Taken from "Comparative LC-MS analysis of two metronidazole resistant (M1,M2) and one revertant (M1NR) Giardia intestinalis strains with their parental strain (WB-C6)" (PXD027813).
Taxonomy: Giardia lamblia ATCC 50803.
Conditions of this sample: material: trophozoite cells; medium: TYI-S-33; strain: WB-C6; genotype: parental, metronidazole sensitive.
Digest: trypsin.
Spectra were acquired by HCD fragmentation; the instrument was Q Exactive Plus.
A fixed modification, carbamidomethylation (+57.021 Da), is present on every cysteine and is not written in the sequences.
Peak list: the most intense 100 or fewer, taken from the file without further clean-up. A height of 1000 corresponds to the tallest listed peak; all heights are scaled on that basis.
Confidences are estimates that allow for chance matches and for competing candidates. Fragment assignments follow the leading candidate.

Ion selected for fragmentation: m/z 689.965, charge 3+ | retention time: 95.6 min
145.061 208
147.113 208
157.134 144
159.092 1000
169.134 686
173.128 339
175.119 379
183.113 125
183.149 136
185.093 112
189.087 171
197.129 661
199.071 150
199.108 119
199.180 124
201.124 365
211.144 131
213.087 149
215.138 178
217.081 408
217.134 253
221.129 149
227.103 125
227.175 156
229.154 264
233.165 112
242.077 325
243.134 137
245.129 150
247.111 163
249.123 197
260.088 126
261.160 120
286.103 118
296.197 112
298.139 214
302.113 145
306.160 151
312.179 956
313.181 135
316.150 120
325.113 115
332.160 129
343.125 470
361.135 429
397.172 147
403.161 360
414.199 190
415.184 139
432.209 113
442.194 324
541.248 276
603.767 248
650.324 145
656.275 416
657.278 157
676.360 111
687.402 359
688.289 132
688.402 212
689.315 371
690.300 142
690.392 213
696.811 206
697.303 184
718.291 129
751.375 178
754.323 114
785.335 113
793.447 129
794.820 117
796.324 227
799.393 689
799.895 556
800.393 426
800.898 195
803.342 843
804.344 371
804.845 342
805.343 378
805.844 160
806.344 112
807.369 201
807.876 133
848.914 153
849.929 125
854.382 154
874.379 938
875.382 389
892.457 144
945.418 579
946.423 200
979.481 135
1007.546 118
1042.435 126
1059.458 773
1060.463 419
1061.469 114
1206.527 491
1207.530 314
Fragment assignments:
175.119  y1+
312.179  y2+
541.248  y4+
656.275  y5+
803.342  y6+
874.379  y7+
945.418  y8+
1059.458  y9+
1206.527  y10+
603.767  y10++
696.811  y11++
754.323  y12++
854.382  y14++
145.061  b2+
260.088  b3+
361.135  b4+
785.335  y6-H2O+
1042.435  y9-NH3+
688.289  y11-NH3++
796.324  y13-NH3++
242.077  b3-H2O+
343.125  b4-H2O+
442.194  b5-H2O+
173.128  internal TV-CO
183.113  internal TV-H2O
189.087  internal DT-CO
199.071  internal DT-H2O
201.124  internal TV
217.081  internal DT
298.139  internal DTV-H2O
302.113  internal DW
316.150  internal DTV
403.161  internal TDW
159.092  immonium W
313.181  y2+ M+1
657.278  y5+ M+1
804.344  y6+ M+1
805.343  y6+ M+2
806.344  y6+ M+3
875.382  y7+ M+1
946.423  y8+ M+1
1060.463  y9+ M+1
1061.469  y9+ M+2
1207.530  y10+ M+1
Proposed peptide: GSDTVTDWFNAAFDNDHR, probability 99%
Formula: C89H122N26O32; Theoretical neutral mass: 2066.8718 Da; Share of listed intensity explained: 57%; Cleavages seen: 14 of 17; Source protein: Ankyrin repeat protein 1 (GL50803_0011164, A8B821); Taxon: Giardia intestinalis; Measured neutral mass: 2066.873 Da; Residues whose order the peaks leave open: G1-S2, V5-T6, N15-D16